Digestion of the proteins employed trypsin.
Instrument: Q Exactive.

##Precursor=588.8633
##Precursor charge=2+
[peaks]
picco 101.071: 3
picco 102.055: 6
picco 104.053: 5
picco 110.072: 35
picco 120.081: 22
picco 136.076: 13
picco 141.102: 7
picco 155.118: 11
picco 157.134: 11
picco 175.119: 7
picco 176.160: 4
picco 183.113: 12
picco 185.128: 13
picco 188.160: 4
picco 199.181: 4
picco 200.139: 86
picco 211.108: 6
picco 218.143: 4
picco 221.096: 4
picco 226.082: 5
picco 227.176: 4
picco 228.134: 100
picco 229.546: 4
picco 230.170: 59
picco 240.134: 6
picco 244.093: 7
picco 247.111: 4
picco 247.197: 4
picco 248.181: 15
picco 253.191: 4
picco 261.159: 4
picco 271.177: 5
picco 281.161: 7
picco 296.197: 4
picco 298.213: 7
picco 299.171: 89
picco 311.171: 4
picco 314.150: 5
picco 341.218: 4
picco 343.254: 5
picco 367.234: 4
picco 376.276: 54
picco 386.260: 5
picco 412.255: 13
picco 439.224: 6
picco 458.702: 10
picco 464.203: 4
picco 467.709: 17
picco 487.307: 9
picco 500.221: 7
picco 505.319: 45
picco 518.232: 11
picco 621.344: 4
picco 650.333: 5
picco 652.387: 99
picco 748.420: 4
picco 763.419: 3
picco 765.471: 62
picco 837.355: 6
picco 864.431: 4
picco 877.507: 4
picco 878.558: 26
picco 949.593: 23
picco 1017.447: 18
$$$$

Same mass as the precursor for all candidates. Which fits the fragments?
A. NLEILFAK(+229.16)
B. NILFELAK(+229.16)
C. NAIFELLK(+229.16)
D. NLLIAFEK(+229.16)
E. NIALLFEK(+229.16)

Choice E, NIALLFEK(+229.16).

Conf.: confident, 99%
Peaks accounted for:
mz,ion
102.055,Imm-E
120.081,Imm-F
157.134,int. IA-28
185.128,int. IA
199.181,int. LL-28
200.139,a2
211.108,b2-17
227.176,int. LL
228.134,b2
230.170,cleaved tag
261.159,int. LF
271.177,a3
281.161,b3-18
298.213,int. IAL
299.171,b3
376.276,y1
412.255,b4
487.307,y2-18
505.319,y2
652.387,y3
765.471,y4
878.558,y5
949.593,y6